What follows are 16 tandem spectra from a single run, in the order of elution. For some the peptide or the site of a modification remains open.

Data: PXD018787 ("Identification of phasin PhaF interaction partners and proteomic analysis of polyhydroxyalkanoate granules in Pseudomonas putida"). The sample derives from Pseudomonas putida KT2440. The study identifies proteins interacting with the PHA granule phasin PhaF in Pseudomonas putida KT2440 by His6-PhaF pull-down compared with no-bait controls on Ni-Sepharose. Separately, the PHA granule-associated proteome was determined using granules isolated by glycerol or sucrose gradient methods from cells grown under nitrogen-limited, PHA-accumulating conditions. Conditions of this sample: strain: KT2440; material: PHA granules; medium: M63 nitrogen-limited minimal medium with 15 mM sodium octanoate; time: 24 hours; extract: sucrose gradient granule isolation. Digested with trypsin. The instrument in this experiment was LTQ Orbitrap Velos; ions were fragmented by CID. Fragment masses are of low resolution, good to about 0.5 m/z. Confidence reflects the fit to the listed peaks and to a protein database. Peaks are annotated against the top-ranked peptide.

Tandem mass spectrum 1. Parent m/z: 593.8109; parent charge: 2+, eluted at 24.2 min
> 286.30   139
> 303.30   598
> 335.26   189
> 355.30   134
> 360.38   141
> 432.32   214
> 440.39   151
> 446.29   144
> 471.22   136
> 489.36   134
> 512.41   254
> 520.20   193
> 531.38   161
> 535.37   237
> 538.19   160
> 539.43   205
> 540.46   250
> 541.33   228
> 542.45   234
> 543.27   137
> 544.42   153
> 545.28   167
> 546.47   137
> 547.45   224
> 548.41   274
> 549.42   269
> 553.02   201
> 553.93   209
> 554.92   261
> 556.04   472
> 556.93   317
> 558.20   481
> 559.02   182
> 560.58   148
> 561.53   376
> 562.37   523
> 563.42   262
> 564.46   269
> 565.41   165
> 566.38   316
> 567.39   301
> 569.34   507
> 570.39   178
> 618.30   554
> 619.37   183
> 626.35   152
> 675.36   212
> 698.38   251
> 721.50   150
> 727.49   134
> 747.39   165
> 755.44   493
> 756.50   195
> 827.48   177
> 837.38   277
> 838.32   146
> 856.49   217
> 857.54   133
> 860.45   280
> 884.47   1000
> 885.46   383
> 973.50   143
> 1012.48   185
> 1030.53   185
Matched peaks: 303.30 y2 +QR; 432.32 y3 +E; 618.30 y5 +GE; 747.39 y6 +E; 860.45 y7 +L; 973.50 y8 +L; 440.39 b3 +(cam)-RLL; 569.34 b4 +E; 626.35 b5 +G; 755.44 b6 +E; 884.47 b7 +E; 1012.48 b8 +Q; 570.39 b4 isotope; 619.37 y5 isotope; 756.50 b6 isotope; 885.46 b7 isotope
Proposed peptide: (cam)-RLLEGEEQR
ID confidence: likely

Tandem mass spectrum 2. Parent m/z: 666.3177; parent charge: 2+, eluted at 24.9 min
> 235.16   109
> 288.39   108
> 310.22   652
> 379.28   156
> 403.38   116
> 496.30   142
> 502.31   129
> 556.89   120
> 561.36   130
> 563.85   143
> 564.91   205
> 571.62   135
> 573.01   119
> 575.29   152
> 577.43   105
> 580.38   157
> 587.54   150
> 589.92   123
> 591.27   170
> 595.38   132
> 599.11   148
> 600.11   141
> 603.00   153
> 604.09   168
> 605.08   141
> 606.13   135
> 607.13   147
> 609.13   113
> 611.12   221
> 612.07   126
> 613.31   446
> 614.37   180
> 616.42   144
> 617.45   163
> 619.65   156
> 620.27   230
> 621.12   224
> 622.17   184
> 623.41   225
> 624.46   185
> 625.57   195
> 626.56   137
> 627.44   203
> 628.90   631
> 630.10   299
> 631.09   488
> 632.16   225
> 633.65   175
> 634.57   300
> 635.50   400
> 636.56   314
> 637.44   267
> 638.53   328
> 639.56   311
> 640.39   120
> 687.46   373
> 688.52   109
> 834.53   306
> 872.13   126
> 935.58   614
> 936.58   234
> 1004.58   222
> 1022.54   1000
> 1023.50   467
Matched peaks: 403.38 y5; 502.31 y6 +V; 616.42 y7 +N; 687.46 y8 +A; 834.53 y9 +F; 935.58 y10 +T; 1022.54 y11 +S; 310.22 b2 +DH(cam); 1004.58 y11-H2O; 379.28 b3-H2O; 688.52 y8 isotope; 936.58 y10 isotope; 1023.50 y11 isotope
Proposed peptide: DH(cam)STFANVGAGAK
ID confidence: long shot
Other contenders: D(cam)HSTFANVGAGAK (long shot); (cam)-DHSTFANVGAGAK (long shot)
The peaks do not settle the modification site.

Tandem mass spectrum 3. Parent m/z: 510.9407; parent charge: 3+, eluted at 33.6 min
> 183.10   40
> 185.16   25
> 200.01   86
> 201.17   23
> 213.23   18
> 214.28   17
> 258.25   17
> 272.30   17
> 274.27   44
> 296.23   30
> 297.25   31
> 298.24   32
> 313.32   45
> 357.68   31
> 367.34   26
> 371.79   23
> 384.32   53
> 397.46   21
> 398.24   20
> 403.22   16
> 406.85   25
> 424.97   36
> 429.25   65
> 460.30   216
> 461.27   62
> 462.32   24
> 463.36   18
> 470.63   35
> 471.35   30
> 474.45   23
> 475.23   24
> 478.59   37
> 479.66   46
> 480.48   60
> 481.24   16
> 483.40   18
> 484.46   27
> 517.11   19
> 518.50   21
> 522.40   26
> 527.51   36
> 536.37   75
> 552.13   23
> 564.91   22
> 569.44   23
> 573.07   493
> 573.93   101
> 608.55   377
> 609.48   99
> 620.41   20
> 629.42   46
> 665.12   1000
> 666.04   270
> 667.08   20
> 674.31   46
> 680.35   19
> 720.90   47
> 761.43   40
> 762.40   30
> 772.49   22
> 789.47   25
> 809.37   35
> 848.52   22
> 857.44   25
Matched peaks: 274.27 y2 +VR; 460.30 y4 +GE; 573.07 y5 +L; 674.31 y6 +T; 789.47 y7 +D; 857.44 b7; 296.23 b2-H2O; 461.27 y4 isotope; 573.93 y5 isotope
Proposed peptide: (cam)-KKDEALDTLGEVR
ID confidence: toss-up
Other contenders: KK(cam)DEALDTLGEVR (long shot); K(cam)KDEALDTLGEVR (long shot)
The peaks do not settle the modification site.

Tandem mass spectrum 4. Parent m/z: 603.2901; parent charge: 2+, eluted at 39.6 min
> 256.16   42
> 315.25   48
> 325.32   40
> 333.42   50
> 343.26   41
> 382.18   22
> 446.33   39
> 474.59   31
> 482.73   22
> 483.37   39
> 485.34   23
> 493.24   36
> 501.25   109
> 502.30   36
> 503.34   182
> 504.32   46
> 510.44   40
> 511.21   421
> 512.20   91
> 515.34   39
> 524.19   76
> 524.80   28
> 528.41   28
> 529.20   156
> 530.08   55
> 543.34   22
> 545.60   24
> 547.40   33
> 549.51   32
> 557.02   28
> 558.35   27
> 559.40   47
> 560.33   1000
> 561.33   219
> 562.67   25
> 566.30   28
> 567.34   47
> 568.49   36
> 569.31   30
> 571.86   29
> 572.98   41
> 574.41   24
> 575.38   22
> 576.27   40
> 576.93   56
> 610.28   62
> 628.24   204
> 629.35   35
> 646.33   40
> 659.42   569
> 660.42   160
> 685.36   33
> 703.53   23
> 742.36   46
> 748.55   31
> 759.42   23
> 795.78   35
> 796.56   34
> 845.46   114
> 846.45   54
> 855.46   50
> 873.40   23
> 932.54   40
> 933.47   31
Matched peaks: 446.33 y3 +IE(cam)K; 503.34 y4 +G; 560.33 y5 +G; 659.42 y6 +V; 845.46 y7 +W; 932.54 y8 +S; 547.40 b5; 646.33 b6 +V; 873.40 b9 +GGI; 315.25 y2-H2O; 485.34 y4-H2O; 543.34 y5-NH3; 501.25 y9-H2O++; 256.16 b3-H2O; 343.26 b4-H2O; 529.20 b5-H2O; 628.24 b6-H2O; 685.36 b7-H2O; 742.36 b8-H2O; 855.46 b9-H2O; 504.32 y4 isotope; 530.08 b5-H2O isotope; 561.33 y5 isotope; 629.35 b6-H2O isotope; 660.42 y6 isotope; 846.45 y7 isotope; 933.47 y8 isotope
Proposed peptide: EGSSWVGGIE(cam)K
ID confidence: likely
Other contenders: EGSSWVGGIEK(cam) (long shot)
The peaks do not settle the modification site.

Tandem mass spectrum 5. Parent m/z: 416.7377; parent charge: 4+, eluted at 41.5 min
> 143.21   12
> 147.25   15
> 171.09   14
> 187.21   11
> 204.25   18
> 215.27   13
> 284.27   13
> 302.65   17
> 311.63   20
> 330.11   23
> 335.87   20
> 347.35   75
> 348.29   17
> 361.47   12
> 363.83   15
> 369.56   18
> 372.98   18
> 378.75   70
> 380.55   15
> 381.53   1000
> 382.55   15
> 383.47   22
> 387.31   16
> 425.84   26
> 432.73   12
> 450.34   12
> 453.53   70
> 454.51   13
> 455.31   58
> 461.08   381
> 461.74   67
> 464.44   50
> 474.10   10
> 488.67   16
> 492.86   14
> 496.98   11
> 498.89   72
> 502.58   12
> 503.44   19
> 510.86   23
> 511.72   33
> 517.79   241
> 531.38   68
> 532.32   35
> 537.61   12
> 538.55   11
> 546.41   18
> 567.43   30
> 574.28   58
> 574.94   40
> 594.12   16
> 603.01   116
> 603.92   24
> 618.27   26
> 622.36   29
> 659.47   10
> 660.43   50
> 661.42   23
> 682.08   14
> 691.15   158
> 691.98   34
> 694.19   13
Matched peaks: 347.35 y3 +SIK; 531.38 y5 +AL; 660.43 y6 +E; 691.15 y12++; 461.08 y12+++; 517.79 y14+++ +GI; 381.53 b4; 453.53 b8++; 567.43 b10++ +VE; 603.01 b11++ +A; 382.55 b4 isotope; 661.42 y6 isotope
Proposed peptide: LGIPSKH(cam)DVEALSIK
ID confidence: long shot
Other contenders: LGIPSKHD(cam)VEALSIK (long shot); LGIPSK(cam)HDVEALSIK (long shot)
The peaks do not settle the modification site.

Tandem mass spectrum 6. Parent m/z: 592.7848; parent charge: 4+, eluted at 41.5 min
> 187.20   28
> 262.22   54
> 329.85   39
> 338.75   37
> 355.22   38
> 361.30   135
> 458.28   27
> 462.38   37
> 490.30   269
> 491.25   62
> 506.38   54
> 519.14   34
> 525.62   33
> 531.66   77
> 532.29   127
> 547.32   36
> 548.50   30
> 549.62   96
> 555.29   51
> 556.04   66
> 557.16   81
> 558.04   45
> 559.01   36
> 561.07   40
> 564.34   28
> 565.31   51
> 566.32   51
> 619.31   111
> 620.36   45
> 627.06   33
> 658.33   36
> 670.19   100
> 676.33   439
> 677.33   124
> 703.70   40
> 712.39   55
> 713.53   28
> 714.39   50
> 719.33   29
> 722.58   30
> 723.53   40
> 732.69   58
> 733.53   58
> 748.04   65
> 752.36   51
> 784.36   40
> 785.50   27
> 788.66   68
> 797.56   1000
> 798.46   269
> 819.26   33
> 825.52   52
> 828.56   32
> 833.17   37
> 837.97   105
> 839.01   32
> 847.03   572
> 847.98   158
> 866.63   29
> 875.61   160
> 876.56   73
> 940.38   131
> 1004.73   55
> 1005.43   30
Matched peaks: 262.22 y2 +SR; 361.30 y3 +V; 490.30 y4 +E; 619.31 y5 +E; 676.33 y6 +G; 714.39 b6; 797.56 b14++; 532.29 b14+++; 847.03 b15++ +V; 875.61 b16++ +G; 940.38 b17++ +E; 670.19 b18+++ +E; 658.33 y6-H2O; 837.97 b15-H2O++; 491.25 y4 isotope; 620.36 y5 isotope; 677.33 y6 isotope
Proposed peptide: IDKELDAAN(deam)HQLDEVGEEVSR
ID confidence: likely
Other contenders: IDKELDAANHQ(deam)LDEVGEEVSR (long shot)
The peaks do not settle the modification site.

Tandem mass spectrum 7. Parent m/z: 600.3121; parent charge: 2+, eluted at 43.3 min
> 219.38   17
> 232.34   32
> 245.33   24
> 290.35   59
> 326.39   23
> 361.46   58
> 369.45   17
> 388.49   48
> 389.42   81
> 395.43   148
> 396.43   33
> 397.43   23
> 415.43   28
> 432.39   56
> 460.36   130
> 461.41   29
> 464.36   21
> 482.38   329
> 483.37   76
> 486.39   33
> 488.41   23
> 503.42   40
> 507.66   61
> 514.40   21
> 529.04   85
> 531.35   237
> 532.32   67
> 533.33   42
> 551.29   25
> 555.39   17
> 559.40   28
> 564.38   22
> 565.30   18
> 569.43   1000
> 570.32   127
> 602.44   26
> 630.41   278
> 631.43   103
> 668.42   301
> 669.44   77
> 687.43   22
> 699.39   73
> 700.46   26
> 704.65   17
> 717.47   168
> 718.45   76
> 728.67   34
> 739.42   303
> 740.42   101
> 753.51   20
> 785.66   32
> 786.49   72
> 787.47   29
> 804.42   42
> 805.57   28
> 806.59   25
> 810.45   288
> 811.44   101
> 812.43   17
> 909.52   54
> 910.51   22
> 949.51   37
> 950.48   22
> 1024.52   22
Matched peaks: 232.34 y2 +GR; 395.43 y3 +Y; 482.38 y4 +S; 569.43 y5 +S; 668.42 y6 +V; 739.42 y7 +A; 810.45 y8 +A; 909.52 y9 +V; 529.04 y10++ +F; 564.38 y11++ +A; 290.35 b3 +AAF; 389.42 b4 +V; 460.36 b5 +A; 531.35 b6 +A; 630.41 b7 +V; 717.47 b8 +S; 804.42 b9 +S; 1024.52 b11 +YG; 464.36 y4-H2O; 551.29 y5-H2O; 699.39 b8-H2O; 786.49 b9-H2O; 949.51 b10-H2O; 432.39 a5; 503.42 a6; 602.44 a7; 396.43 y3 isotope; 461.41 b5 isotope; 483.37 y4 isotope; 532.32 b6 isotope; 570.32 y5 isotope; 631.43 b7 isotope; 669.44 y6 isotope; 700.46 b8-H2O isotope; 718.45 b8 isotope; 740.42 y7 isotope; 787.47 b9-H2O isotope; 805.57 b9 isotope; 811.44 y8 isotope; 910.51 y9 isotope; 950.48 b10-H2O isotope
Proposed peptide: AAFVAAVSSYGR selected as M+1
ID confidence: near certain
Molecular formula: C54H83N15O16
Calculated monoisotopic mass: 1197.6142 Da
Bonds covered: 11 of 11

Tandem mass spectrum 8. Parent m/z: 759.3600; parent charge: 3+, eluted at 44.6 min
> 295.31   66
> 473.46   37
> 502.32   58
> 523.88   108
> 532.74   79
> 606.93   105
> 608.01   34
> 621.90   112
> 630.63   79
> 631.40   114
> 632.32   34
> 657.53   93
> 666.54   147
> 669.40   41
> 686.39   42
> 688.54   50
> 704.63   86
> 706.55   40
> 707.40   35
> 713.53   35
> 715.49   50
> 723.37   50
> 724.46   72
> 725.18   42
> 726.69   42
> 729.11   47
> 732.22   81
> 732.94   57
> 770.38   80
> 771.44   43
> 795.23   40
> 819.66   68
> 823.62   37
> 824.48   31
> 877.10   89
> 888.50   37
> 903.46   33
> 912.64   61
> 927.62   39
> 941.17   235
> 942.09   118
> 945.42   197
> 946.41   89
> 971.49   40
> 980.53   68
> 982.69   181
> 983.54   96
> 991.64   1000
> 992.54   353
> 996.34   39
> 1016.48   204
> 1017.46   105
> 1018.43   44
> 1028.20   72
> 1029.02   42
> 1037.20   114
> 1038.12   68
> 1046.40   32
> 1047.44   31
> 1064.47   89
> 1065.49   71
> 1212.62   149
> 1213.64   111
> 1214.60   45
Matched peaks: nothing assigned
Proposed peptide: unknown

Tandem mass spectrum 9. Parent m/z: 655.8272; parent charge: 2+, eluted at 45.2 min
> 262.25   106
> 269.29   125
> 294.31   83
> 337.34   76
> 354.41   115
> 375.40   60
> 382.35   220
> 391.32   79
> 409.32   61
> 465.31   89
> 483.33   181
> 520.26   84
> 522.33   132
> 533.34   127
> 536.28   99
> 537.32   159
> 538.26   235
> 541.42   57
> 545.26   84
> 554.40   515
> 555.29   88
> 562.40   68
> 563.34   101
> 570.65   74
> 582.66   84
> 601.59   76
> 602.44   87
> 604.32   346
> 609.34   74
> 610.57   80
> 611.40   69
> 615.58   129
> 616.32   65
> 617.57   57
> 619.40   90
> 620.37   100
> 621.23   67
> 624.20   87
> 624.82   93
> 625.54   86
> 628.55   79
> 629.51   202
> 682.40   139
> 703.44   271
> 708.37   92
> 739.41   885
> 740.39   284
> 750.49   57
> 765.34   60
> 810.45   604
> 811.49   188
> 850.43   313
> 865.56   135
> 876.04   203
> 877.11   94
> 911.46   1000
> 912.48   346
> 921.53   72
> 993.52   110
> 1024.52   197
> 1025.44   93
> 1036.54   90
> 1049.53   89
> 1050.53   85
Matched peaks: 262.25 y2 +SR; 375.40 y3 +L; 522.33 y4 +F; 682.40 y5 +C(cam); 739.41 y6 +G; 810.45 y7 +A; 911.46 y8 +T; 1024.52 y9 +I; 563.34 y10++ +T; 629.51 b7; 1049.53 b10 +C(cam)FL; 483.33 b5-H2O; 554.40 b6-H2O or y10-H2O++; 740.39 y6 isotope; 811.49 y7 isotope; 912.48 y8 isotope; 1025.44 y9 isotope
Proposed peptide: (cam)-AGTITAGC(cam)FLSR
ID confidence: toss-up

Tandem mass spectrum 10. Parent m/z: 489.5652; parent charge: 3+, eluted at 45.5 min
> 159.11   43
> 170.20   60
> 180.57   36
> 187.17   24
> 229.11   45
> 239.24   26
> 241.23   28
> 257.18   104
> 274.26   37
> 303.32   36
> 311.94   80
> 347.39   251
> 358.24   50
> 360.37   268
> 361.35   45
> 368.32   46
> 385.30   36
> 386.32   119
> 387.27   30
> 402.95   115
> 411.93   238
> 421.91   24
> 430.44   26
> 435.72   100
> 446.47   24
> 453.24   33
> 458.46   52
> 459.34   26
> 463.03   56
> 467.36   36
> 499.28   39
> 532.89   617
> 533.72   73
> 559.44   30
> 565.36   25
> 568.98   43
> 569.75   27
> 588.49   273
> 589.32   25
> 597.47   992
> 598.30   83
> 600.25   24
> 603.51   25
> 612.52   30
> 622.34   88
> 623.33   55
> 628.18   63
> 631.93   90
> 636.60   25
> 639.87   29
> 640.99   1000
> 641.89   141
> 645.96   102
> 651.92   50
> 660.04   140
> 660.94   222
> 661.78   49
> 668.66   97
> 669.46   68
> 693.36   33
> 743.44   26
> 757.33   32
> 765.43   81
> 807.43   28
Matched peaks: 360.37 y2 +K(cam)R; 622.34 y4 +FD; 693.36 y5 +A; 347.39 y5++; 411.93 y6++ +E; 532.89 y8++ +LE; 597.47 y9++ +E; 640.99 y10++ +S; 274.26 b2 +WS; 588.49 y9-H2O++; 631.93 y10-H2O++; 402.95 y6-H2O++ or b3; 361.35 y2 isotope
Proposed peptide: WSELEEAFDK(cam)R
ID confidence: toss-up
Other contenders: WSELEEAFD(cam)KR (long shot)
The peaks do not settle the modification site.

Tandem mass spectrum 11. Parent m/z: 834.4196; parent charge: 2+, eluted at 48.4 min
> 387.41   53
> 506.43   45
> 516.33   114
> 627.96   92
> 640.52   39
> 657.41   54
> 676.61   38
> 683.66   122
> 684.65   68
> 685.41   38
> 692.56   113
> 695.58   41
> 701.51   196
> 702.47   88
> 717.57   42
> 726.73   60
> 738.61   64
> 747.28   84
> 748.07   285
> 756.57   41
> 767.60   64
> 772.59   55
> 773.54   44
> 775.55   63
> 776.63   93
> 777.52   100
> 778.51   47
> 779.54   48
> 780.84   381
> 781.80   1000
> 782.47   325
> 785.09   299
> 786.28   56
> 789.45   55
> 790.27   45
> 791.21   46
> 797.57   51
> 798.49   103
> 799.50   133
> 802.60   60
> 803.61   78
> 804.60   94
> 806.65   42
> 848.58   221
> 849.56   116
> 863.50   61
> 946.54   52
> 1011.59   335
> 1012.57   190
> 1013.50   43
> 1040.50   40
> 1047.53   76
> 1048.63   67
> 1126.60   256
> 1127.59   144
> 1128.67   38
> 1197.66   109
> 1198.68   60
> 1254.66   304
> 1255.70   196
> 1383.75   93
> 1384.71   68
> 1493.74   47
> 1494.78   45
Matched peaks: 387.41 y3 +LVR; 516.33 y4 +E; 701.51 y5 +K(cam); 848.58 y6 +F; 1011.59 y7 +Y; 506.43 y7++; 1126.60 y8 +D; 1197.66 y9 +A; 1254.66 y10 +G; 627.96 y10++; 1383.75 y11 +E; 692.56 y11++; 756.57 y12++ +Q; 785.09 y13++ +G; 657.41 b7; 702.47 y5 isotope; 849.56 y6 isotope; 1012.57 y7 isotope; 1127.59 y8 isotope; 1198.68 y9 isotope; 1255.70 y10 isotope; 1384.71 y11 isotope
Proposed peptide: VGQEGADYFK(cam)ELVR
ID confidence: likely
Other contenders: VGQEGADYFKE(cam)LVR (long shot)
The peaks do not settle the modification site.

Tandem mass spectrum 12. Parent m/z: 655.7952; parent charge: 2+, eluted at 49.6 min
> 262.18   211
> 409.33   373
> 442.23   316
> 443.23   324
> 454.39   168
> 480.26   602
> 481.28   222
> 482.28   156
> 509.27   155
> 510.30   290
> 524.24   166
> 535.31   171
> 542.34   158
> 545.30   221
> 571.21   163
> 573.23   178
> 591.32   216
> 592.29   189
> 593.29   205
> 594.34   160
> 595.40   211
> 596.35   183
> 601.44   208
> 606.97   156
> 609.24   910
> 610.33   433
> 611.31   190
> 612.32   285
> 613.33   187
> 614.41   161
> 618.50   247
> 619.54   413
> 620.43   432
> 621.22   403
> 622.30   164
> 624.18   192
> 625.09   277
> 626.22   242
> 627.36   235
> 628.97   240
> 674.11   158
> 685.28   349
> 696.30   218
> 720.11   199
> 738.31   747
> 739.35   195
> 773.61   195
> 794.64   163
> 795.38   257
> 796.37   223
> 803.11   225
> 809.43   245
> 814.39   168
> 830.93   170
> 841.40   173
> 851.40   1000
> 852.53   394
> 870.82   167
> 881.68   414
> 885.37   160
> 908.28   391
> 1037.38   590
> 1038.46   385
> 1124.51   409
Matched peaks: 262.18 y2 +DK; 409.33 y3 +F; 480.26 y4 +A; 609.24 y5 +E; 738.31 y6 +E; 851.40 y7 +L; 1037.38 y8 +E(cam); 1124.51 y9 +S; 573.23 b4; 442.23 b3-H2O; 545.30 a4; 481.28 y4 isotope; 610.33 y5 isotope; 739.35 y6 isotope; 852.53 y7 isotope; 1038.46 y8 isotope
Proposed peptide: WSE(cam)LEEAFDK
ID confidence: likely

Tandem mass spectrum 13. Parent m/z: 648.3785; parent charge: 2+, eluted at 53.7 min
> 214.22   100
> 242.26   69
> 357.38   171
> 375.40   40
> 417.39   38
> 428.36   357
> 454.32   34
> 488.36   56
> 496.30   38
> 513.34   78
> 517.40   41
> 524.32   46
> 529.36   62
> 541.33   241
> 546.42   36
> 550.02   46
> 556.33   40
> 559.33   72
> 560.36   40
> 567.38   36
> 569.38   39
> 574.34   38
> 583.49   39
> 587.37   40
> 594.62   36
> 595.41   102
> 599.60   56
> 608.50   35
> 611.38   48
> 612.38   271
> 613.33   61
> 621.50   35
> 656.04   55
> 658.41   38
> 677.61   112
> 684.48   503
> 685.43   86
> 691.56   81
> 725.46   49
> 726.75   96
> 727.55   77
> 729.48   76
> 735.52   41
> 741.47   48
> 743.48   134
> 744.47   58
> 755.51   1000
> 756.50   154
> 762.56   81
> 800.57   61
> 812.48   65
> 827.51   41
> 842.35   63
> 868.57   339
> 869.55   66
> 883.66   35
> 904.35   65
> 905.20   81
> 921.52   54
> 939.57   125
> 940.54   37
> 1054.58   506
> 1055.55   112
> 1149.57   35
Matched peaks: 375.40 y3 +EVK; 587.37 y5 +LV; 684.48 y6 +P; 755.51 y7 +A; 868.57 y8 +I; 939.57 y9 +A; 1054.58 y10 +D; 242.26 b2 +(cam)-AL; 428.36 b4 +DA; 541.33 b5 +I; 612.38 b6 +A; 569.38 y5-H2O; 691.56 b7-H2O; 214.22 a2; 513.34 a5; 357.38 b3 or y3-H2O; 613.33 b6 isotope; 685.43 y6 isotope; 756.50 y7 isotope; 869.55 y8 isotope; 940.54 y9 isotope; 1055.55 y10 isotope
Proposed peptide: (cam)-ALDAIAPLVEVK
ID confidence: likely

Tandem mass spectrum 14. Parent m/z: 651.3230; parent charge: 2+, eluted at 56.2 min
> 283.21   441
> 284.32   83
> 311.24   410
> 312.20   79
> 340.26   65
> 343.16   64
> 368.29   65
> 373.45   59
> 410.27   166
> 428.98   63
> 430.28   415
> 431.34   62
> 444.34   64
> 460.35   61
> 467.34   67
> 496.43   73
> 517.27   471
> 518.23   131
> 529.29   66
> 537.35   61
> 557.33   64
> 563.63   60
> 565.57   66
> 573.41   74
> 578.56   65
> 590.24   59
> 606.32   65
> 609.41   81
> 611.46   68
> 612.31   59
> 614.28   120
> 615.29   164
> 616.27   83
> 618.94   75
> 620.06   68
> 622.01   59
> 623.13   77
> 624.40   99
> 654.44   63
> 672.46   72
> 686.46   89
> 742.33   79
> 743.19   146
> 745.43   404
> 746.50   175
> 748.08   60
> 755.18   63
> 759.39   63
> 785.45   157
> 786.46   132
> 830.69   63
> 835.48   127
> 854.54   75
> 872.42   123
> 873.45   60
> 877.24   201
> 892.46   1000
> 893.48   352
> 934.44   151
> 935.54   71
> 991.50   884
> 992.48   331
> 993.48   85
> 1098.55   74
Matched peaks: 430.28 y3 +PE(cam)K; 517.27 y4 +S; 745.43 y6 +DL; 892.46 y7 +F; 991.50 y8 +V; 496.43 y8++; 311.24 b2 +FY; 410.27 b3 +V; 557.33 b4 +F; 672.46 b5 +D; 785.45 b6 +L; 872.42 b7 +S; 654.44 b5-H2O; 854.54 b7-H2O; 283.21 a2; 529.29 a4; 431.34 y3 isotope; 518.23 y4 isotope; 746.50 y6 isotope; 873.45 b7 isotope; 893.48 y7 isotope; 992.48 y8 isotope
Proposed peptide: FYVFDLSPE(cam)K
ID confidence: toss-up
Other contenders: FYVFDLSPEK(cam) (long shot)
The peaks do not settle the modification site.

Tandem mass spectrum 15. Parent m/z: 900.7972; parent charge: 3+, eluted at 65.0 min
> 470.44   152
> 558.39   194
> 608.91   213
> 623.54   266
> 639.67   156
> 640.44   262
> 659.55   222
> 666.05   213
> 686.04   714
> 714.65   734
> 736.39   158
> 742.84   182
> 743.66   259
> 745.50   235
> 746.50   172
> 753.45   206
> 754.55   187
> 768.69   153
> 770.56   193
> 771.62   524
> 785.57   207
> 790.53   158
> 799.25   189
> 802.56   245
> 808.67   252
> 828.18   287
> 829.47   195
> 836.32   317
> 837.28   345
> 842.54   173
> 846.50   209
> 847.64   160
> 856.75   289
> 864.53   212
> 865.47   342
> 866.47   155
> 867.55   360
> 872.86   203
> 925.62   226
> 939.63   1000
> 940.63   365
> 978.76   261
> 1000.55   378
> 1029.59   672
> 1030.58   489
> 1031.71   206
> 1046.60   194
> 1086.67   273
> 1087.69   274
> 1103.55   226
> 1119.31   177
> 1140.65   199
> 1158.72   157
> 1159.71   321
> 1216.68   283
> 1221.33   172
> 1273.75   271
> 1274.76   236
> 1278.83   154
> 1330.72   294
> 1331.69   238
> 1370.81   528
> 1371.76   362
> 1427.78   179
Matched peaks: 558.39 y5; 785.57 y7 +NI; 1029.59 y9 +FP; 1158.72 y10 +E; 1273.75 y11 +D; 1370.81 y12 +P; 686.04 y12++; 742.84 y13++ +N; 978.76 y17++; 745.50 b7; 846.50 b8 +T; 1103.55 b10 +AE(cam); 1216.68 b11 +I; 608.91 b11++; 1330.72 b12 +N; 666.05 b12++; 1427.78 b13 +P; 714.65 b13++; 836.32 b15++ +DE; 1221.33 b22++; 1140.65 y10-H2O; 829.47 b8-NH3; 1030.58 y9 isotope; 1274.76 y11 isotope; 1331.69 b12 isotope; 1371.76 y12 isotope
Proposed peptide: DKYPAGITAE(cam)INPDEFPNIQAVLK
ID confidence: long shot

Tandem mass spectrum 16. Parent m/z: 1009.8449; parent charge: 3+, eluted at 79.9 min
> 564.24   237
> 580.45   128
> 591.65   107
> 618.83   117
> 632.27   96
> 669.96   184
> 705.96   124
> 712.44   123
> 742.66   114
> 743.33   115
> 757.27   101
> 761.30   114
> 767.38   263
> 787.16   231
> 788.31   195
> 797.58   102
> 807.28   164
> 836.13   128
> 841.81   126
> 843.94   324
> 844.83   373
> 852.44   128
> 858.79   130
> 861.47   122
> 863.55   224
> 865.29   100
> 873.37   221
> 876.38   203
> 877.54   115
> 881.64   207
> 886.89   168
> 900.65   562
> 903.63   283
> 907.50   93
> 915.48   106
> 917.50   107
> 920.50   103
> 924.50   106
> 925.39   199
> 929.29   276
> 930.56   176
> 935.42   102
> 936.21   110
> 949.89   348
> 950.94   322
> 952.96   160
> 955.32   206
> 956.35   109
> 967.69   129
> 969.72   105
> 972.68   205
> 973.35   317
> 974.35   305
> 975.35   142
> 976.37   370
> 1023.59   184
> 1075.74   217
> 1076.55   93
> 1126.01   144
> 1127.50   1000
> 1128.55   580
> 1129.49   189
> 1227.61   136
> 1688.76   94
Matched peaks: 973.35 y9; 1127.50 y11 +PG; 1075.74 y20++; 787.16 b13++; 843.94 b14++ +L; 900.65 b15++ +I; 949.89 b16++ +V; 955.32 y9-H2O; 876.38 b7 or y16++; 956.35 y9-H2O isotope; 1128.55 y11 isotope
Proposed peptide: DM(ox)SLQWVGPDEWLLIVPGGQELAAEQK selected as M+2
ID confidence: toss-up
Other contenders: DM(ox)SLQWVGPDEWLLIVPGGQ(deam)ELAAEQK selected as M+1 (long shot)
Deamidation and a 13C precursor both add about 1 Da.